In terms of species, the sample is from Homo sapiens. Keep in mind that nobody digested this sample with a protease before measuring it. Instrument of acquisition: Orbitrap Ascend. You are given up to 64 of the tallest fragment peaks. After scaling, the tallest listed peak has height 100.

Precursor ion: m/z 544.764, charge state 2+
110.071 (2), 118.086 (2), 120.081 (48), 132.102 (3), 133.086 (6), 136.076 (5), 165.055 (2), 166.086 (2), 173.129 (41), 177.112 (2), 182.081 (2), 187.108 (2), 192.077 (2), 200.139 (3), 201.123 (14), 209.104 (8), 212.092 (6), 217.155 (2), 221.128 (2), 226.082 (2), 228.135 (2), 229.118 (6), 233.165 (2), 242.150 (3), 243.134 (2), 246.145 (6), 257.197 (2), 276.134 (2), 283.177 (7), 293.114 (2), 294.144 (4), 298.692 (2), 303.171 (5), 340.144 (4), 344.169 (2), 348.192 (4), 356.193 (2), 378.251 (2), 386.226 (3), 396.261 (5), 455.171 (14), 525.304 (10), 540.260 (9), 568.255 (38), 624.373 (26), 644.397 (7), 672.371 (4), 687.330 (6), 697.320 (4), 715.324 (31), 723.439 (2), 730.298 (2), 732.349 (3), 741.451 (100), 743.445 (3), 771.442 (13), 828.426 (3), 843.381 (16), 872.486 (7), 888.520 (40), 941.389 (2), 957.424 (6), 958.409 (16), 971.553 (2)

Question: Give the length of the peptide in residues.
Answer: Residues: 9.

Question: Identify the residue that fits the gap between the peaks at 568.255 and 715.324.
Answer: The step is 147.069; phenylalanine (F) has residue mass 147.068 and matches it.

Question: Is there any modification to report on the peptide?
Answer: Modifications to report: none.

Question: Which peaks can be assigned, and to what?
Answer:
120.081: immonium F
568.255: b5
715.324: b6
843.381: b7
455.171: b4
540.260: a5
209.104: b2
246.145: y2
229.118: y2-NH3
957.424: b8
687.330: a6
340.144: b3
697.320: b6-H2O
132.102: y1
228.135: y2-H2O
110.071: immonium H
356.193: y3-H2O

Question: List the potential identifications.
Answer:
* AHMDIFQNL, 99%

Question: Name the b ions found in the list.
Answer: b2, b3, b4, b5, b6, b7 and b8.